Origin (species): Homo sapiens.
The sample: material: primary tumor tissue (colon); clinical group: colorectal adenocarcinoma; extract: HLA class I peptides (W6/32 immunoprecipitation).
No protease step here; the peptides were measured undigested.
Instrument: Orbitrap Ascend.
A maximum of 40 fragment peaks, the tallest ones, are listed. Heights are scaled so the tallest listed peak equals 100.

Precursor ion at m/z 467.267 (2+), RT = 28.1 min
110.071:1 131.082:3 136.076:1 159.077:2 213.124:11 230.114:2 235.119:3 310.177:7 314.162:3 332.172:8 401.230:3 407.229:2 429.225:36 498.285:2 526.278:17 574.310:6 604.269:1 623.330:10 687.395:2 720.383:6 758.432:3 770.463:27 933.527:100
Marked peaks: 159.077: b2 +SA, 230.114: b3 +A, 574.310: y4-17, 687.395: y5-17, 758.432: y6-17, 131.082: a2, 933.527: parent, 136.076: Imm-Y
Plausible peptides:
- SAALPRRY	0.90
Molecular formula: C41H68N14O11; Monoisotopic mass: 932.5192 Da; Intensity explained: 47%; From protein: Condensin-2 complex subunit H2 (NCAPH2, Q6IBW4); Position in protein: 288-295